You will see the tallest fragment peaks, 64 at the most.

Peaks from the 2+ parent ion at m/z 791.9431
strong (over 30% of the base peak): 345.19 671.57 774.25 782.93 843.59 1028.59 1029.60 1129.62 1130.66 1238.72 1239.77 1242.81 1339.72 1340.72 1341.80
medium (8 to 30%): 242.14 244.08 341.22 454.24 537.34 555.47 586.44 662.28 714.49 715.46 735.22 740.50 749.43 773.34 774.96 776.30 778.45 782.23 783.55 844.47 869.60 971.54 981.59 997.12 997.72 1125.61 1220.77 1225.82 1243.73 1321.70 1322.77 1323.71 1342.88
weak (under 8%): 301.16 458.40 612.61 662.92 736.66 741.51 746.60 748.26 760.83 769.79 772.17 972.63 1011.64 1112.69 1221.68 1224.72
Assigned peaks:
- 244.08: y2 +PK
- 345.19: y3 +T
- 458.40: y4 +L
- 586.44: y5 +Q
- 714.49: y6 +Q
- 843.59: y7 +E
- 971.54: y8 +Q
- 1028.59: y9 +G
- 1129.62: y10 +T
- 1242.81: y11 +L
- 1341.80: y12 +V
- 671.57: y12 2+
- 242.14: b2 +IQ
- 341.22: b3 +V
- 454.24: b4 +L
- 555.47: b5 +T
- 612.61: b6 +G
- 740.50: b7 +Q
- 869.60: b8 +E
- 1125.61: b10 +QQ
- 1238.72: b11 +L
- 1339.72: b12 +T
- 1011.64: y9-NH3
- 1112.69: y10-NH3
- 1224.72: y11-H2O
- 537.34: b5-H2O
- 1220.77: b11-H2O
- 1321.70: b12-H2O
- 782.93: parent-H2O 2+
- 715.46: y6 iso1
- 741.51: b7 iso1
- 844.47: y7 iso1
- 972.63: y8 iso1
- 1029.60: y9 iso1
- 1130.66: y10 iso1
- 1239.77: b11 iso1
- 1243.73: y11 iso1
- 1340.72: b12 iso1
- 1342.88: y12 iso1
Match: IQVLTGQEQQLTPK
Conf.: very strong
Elemental formula: C69H119N19O23; Monoisotopic mass: 1581.8726 Da; Precursor mass error: -0.6 ppm; Intensity explained: 80%; Cleavages seen: 11 of 13; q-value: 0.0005; Precursor neutral mass: 1581.872 Da

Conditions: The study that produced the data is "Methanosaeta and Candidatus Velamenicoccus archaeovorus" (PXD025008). Differential ultracentrifugation (10 000 S and 100 S), protein extraction, SDS-PAGE with 10 slices per lane, in-gel trypsin digestion, C18 ZipTip cleanup, Easy-nLC II nano-HPLC with LTQ Orbitrap Velos MS/MS. Sample conditions: run type: fraction series; organism: Methanosaeta and Candidatus Velamenicoccus archaeovorus (enrichment culture); material: cells; medium: methanogenic medium with limonene as carbon source; fraction: gel slice 02. Cleavage enzyme: trypsin. The spectra come from LTQ Orbitrap Velos, and fragmentation was by CID. Fragment m/z values are accurate only to about 0.5.